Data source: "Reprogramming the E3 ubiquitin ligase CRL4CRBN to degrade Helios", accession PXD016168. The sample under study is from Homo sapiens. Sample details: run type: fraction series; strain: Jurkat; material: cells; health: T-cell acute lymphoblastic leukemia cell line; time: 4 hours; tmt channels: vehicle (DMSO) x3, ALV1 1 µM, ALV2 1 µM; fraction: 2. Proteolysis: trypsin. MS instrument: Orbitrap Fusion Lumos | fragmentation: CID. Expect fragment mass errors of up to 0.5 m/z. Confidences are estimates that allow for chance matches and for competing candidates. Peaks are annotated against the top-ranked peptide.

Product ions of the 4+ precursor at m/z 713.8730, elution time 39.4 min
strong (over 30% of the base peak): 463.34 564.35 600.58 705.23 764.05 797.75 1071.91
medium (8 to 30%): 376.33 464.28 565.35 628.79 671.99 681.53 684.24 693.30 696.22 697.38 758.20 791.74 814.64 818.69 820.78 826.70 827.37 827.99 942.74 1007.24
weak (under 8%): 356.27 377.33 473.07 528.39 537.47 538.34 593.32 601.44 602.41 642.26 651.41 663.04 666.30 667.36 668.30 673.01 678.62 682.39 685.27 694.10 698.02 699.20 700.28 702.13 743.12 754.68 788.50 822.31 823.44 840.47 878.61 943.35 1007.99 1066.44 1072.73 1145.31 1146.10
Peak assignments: 376.33 = y1, 377.33 = y1 M+1, 463.34 = y2, 464.28 = y2 M+1, 564.35 = y3, 565.35 = y3 M+1, 600.58 = b9^2, 628.79 = b15^3, 671.99 = b16^3, 693.30 = y4-18, 764.05 = b12^2, 797.75 = b19^3, 826.70 = b20^3, 827.37 = y12^2, 840.47 = y5, 942.74 = b15^2, 1007.24 = b16^2, 1071.91 = b17^2, 1145.31 = b18^2
Plausible peptides:
  ADRETVAVK(tmt)PTENNEEEFTSK(tmt) (0.99)
Theoretical neutral mass: 2851.4605 Da; Backbone bonds with an ion: 8 of 20; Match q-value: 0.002; Protein's organism: Homo sapiens; Observed mass: 2851.463 Da; Order taken from the database: A1-K9, P10-E12, N13-E15